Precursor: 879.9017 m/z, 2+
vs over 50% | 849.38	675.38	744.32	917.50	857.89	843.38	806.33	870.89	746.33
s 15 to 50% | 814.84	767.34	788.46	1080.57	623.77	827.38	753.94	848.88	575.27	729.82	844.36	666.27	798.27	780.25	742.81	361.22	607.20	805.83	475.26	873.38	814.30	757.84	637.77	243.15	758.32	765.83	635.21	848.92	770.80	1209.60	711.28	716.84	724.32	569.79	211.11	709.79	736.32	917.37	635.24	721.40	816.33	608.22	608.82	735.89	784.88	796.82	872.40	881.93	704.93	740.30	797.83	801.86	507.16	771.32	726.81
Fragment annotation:
* 361.22 = y3 +SVR
* 475.26 = y4 +N
* 675.38 = y6 +SL
* 788.46 = y7 +I
* 917.50 = y8 +E
* 1080.57 = y9 +Y
* 814.84 = y14-NH3²⁺
* 211.11 = b2-NH3
* 870.89 = precursor-H2O²⁺
Putative peptide: LNPATEYEISLNSVR and an iron(III) ion in place of three protons (+52.911 Da), position not fixed by the fragments
Assignment confidence: possible

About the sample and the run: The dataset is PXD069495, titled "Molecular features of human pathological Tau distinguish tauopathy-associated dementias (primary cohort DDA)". Taxon: Homo sapiens. Sample conditions: material: cerebral cortex; clinical group: chronic traumatic encephalopathy; extract: sarkosyl-insoluble fraction. The enzyme used for digestion was trypsin. Measurements were performed with timsTOF Pro as the instrument.